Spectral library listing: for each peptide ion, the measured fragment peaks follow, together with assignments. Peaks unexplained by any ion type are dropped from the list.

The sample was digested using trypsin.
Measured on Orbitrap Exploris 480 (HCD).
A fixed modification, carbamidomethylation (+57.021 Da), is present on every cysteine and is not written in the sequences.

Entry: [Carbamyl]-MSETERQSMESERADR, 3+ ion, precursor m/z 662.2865
m=147.060;h=9 (a1+)
m=175.055;h=9 (b1+)
m=175.120;h=27 (y1+)
m=244.076;h=2 (b2-H2O+)
m=259.147;h=8 (y4++)
m=262.087;h=2 (b2+)
m=361.186;h=2 (y3+)
m=367.185;h=17 (y6++)
m=532.249;h=8 (y13+++)
m=540.744;h=4 (y9++)
m=595.769;h=2 (y10-H2O++)
m=604.277;h=2 (y15+++)
m=604.774;h=6 (y10++)
m=656.288;h=7 (parent-H2O+++)
m=656.616;h=100 (parent-NH3+++)
m=674.312;h=4 (y11-NH3++)
m=716.338;h=4 (y6-NH3+)
m=738.835;h=5 (y12-NH3++)
m=789.358;h=11 (y13-NH3++)
m=845.378;h=6 (y7-NH3+)
m=853.881;h=5 (y14-NH3++)
m=896.898;h=2 (y15-H2O++)
m=897.395;h=24 (y15-NH3++)
m=905.877;h=14 (b15++)
m=1235.465;h=2 (b10-NH3+)
m=1252.503;h=3 (b10+)
ID confidence: 0.90